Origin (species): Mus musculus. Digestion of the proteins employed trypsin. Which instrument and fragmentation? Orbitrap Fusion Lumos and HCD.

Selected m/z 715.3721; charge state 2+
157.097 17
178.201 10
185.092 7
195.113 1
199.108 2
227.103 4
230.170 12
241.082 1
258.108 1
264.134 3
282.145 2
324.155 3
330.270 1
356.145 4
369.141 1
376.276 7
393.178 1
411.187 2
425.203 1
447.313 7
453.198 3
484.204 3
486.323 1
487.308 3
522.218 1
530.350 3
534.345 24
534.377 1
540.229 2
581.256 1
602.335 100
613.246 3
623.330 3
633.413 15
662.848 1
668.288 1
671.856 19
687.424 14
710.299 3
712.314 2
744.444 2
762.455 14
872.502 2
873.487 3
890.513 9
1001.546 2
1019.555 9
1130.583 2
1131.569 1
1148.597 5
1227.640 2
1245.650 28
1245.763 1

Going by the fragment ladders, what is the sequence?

From precursor m/z 715.3721 and charge 2+, the neutral mass comes to 1428.730 Da.

The y series goes from the C-terminus, and its starting value is water plus a proton (19.018):
y1 376.276: +357.258 = K(+229.16)
y2 447.313: +71.037 = A
y3 534.345: +87.032 = S
y4 633.413: +99.068 = V
y5 762.455: +129.042 = E
y6 890.513: +128.058 = Q
y7 1019.555: +129.042 = E
y8 1148.597: +129.042 = E
y9 1245.650: +97.053 = P
Last y -> MH+ (whole peptide): 184.09 = a gap (could be P + S, in either order)

Reading the b ions from the N-terminus, with a proton (1.007) as the start:
b2 185.092: +184.085 = a gap (could be P + S, in either order)
b3 282.145: +97.053 = P
b4 411.187: +129.042 = E
b5 540.229: +129.042 = E
b6 668.288: +128.059 = Q

From these steps alone: [gap 184.085]PEEQEVSAK(tmt).

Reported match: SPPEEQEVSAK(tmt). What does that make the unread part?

SP accounts for the 184.085 gap (calc. 184.085).
Whole peptide: calculated 1428.730 Da, measured 1428.730.

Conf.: 0.99
Explained peaks:
a2: 157.097
b2: 185.092
PP internal: 195.113
PE-CO internal: 199.108
PE internal: 227.103
tag ion: 230.170
EQ internal: 258.108
b3-H2O: 264.134
b3: 282.145
PPE internal: 324.155
PEE internal: 356.145
y1: 376.276
b4-H2O: 393.178
b4: 411.187
y2: 447.313
PPEE internal: 453.198
PEEQ internal: 484.204
b5-H2O: 522.218
y3: 534.345
b5: 540.229
PPEEQ internal: 581.256
PEEQE internal: 613.246
y9²⁺: 623.330
y4: 633.413
y10-H2O²⁺: 662.848
b6: 668.288
y10²⁺: 671.856
PPEEQE internal: 710.299
PEEQEV internal: 712.314
y5-H2O: 744.444
y5: 762.455
y6-H2O: 872.502
y6-NH3: 873.487
y6: 890.513
y7-H2O: 1001.546
y7: 1019.555
y8-H2O: 1130.583
y8-NH3: 1131.569
y8: 1148.597
y9-H2O: 1227.640
y9: 1245.650